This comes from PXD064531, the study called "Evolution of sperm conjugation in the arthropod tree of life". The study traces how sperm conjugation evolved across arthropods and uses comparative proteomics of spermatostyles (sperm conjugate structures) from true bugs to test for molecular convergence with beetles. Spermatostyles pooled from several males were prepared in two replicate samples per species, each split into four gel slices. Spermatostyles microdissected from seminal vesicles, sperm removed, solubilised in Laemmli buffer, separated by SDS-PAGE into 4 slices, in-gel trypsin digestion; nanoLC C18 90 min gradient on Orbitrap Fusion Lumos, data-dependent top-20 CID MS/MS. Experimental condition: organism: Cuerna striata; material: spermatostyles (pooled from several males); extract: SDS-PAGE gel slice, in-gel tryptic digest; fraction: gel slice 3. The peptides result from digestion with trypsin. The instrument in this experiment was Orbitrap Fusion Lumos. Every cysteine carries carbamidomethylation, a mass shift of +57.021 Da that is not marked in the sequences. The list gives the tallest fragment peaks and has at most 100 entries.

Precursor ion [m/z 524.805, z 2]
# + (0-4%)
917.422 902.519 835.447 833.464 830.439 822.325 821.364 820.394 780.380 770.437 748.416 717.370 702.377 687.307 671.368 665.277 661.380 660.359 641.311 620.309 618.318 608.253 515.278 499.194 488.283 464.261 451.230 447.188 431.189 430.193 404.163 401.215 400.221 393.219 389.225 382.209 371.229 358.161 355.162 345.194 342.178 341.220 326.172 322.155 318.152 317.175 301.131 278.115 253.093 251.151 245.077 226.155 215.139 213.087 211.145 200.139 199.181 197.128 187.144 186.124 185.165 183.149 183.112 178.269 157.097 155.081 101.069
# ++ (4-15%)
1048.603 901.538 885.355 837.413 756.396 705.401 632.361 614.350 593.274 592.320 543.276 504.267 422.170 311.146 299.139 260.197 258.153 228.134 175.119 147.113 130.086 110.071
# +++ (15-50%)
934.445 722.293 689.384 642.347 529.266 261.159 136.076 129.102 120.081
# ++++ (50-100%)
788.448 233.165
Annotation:
- 147.113: y1
- 260.197: y2
- 504.267: y4
- 632.361: y5
- 689.384: y6
- 345.194: y6++
- 788.448: y7
- 901.538: y8
- 261.159: b2
- 129.102: y1-H2O
- 130.086: y1-NH3
- 371.229: y3-H2O
- 614.350: y5-H2O
- 671.368: y6-H2O
- 770.437: y7-H2O
- 233.165: a2
- 1048.603: precursor
- 157.097: int(VG)
- 186.124: int(GK)
- 245.077: int(DE)
- 358.161: int(DEL)
- 400.221: int(VGKD)
- 430.193: int(GKDE)
- 120.081: F immonium
Peptide matches: {"FIVGKDELK": "99%"}
Formula: C49H81N11O14
Calculated monoisotopic mass: 1047.5964 Da
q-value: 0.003
Observed mass: 1047.595 Da
Likely interfering peptide: YYGGWCDK (2+, m/z 524.71): y3 422.170, y4 608.253, y6 722.293, y7 885.355